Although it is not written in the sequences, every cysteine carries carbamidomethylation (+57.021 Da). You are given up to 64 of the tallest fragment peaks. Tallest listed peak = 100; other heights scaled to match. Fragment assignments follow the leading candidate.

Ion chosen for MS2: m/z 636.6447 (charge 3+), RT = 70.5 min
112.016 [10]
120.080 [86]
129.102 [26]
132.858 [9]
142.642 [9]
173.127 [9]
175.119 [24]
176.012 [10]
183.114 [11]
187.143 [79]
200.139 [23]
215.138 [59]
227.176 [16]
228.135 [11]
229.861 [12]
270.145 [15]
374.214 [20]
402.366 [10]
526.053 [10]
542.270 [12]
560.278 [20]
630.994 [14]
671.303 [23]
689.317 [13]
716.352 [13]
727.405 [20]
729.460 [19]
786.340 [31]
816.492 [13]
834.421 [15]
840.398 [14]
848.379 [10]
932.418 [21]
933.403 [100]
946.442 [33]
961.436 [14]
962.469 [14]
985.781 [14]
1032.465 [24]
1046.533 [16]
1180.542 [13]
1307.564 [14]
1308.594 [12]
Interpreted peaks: {"120.080": "immonium F", "175.119": "y1", "187.143": "a2", "215.138": "b2", "374.214": "y3", "542.270": "y5-H2O", "560.278": "y5", "671.303": "y6-H2O", "689.317": "y6", "786.340": "y7", "933.403": "y8", "1032.465": "y9", "1307.564": "y12"}
Sequence: TLVSTVGSMVFN(-nh3)EGEAQR - likely

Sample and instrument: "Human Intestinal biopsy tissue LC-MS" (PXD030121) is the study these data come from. Sample origin: Homo sapiens. Digestion enzyme: trypsin. Acquisition details: instrument Orbitrap Exploris 480, fragmentation HCD.